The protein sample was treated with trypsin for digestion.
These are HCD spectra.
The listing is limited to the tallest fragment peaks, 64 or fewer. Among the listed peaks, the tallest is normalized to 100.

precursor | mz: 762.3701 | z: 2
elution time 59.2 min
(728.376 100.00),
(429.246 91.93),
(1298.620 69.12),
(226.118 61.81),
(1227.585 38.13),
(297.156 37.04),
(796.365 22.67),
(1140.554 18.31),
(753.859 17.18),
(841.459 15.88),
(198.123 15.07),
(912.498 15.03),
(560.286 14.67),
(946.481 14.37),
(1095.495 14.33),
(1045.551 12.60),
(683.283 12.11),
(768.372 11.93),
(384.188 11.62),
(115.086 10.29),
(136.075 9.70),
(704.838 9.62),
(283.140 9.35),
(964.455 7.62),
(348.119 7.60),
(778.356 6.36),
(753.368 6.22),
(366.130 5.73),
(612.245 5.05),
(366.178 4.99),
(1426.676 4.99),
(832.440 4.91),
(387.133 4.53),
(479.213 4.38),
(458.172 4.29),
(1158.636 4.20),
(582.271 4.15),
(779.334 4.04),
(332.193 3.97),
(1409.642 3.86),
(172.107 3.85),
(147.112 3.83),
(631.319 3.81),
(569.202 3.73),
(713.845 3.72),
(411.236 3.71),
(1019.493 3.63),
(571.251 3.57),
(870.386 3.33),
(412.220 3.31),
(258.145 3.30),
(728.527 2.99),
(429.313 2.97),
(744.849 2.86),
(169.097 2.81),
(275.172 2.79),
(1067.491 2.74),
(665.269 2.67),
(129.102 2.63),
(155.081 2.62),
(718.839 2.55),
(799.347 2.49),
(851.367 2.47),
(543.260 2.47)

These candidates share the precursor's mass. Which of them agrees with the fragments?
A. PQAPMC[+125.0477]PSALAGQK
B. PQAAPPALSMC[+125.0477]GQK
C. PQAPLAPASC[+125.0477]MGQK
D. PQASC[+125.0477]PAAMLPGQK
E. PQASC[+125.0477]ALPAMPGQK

The peptide is PQASC[+125.0477]ALPAMPGQK (E).

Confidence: very high, 99%
Interpreted peaks:
- 129.10: y(1)-H2O
- 147.11: y(1)
- 155.08: internal-PG
- 169.10: internal-PA
- 198.12: a(2)
- 226.12: b(2)
- 258.15: y(2)-NH3
- 275.17: y(2)
- 283.14: internal-PGQ
- 297.16: b(3)
- 332.19: y(3)
- 366.18: b(4)-H2O
- 384.19: b(4)
- 387.13: internal-ASC[+125.0477]
- 411.24: y(4)-H2O
- 412.22: y(4)-NH3
- 429.25: y(4)
- 458.17: internal-ASC[+125.0477]A
- 543.26: y(5)-NH3
- 560.29: y(5)
- 582.27: internal-PAMPGQ
- 612.25: b(5)
- 631.32: y(6)
- 665.27: b(6)-H2O
- 683.28: b(6)
- 704.84: y(13)-H2O²⁺
- 713.85: y(13)²⁺
- 728.38: y(7)
- 753.37: prec-H2O²⁺
- 753.86: prec-NH3²⁺
- 768.37: a(7)
- 778.36: b(7)-H2O
- 779.33: b(7)-NH3
- 796.37: b(7)
- 841.46: y(8)
- 912.50: y(9)
- 964.46: b(9)
- 1095.50: b(10)
- 1140.55: y(10)
- 1227.59: y(11)
- 1298.62: y(12)
- 1426.68: y(13)